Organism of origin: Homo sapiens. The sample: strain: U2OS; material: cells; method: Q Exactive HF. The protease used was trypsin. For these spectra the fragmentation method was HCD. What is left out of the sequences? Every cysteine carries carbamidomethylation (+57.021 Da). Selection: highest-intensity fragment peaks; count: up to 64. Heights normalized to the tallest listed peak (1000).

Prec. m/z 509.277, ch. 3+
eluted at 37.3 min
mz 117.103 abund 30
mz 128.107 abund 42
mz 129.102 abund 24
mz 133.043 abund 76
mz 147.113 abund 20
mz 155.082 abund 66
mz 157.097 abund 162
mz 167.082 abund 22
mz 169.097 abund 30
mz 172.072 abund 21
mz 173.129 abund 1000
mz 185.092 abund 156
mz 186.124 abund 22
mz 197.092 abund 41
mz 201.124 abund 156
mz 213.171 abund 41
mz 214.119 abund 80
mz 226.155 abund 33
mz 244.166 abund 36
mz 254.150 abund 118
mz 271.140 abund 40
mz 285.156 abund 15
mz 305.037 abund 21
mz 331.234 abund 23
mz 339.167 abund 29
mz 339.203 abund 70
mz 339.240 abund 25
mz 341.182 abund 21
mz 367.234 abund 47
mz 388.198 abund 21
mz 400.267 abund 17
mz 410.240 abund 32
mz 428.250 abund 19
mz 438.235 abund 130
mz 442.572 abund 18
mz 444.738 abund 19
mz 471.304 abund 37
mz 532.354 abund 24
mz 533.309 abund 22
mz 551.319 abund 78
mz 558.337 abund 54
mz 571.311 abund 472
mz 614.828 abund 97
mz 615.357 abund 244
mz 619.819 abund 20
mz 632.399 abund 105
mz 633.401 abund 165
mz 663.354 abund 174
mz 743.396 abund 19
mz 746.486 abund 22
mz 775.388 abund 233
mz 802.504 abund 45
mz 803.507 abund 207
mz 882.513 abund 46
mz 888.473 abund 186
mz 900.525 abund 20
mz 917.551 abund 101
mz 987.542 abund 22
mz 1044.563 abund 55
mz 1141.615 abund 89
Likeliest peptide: SLPSPGVLCGSARPK
ID confidence: secure
Could also be: none close
Modifications: only the fixed ones
Molecular formula: C65H112N20O20S
Calculated monoisotopic mass: 1524.8082 Da
Matched intensity: 74%
Source protein: Cyclic AMP-dependent transcription factor ATF-4 (ATF4, P18848)
Organism: Homo sapiens
Explained peaks:
- y1+, 147.113
- y2+, 244.166
- y3+, 400.267
- y4+, 471.304
- y5+, 558.337
- y6+, 615.357
- y7+, 775.388
- y7++, 388.198
- y8+, 888.473
- y8++, 444.738
- y9+, 987.542
- y10+, 1044.563
- y11+, 1141.615
- y11++, 571.311
- y12++, 614.828
- y13++, 663.354
- y13+++, 442.572
- b2+, 201.124
- y1-H2O+, 129.102
- y2-H2O+, 226.155
- a2+, 173.129
- int. PG, 155.082
- int. GV, 157.097
- int. PS-H2O, 167.082
- int. PS, 185.092
- int. PGV, 254.150
- int. PSPG, 339.167
- int. SPGV, 341.182
- int. PGVL, 367.234
- int. PSPGV, 438.235
- int. PSPGVL, 551.319
- C(cam) immonium, 133.043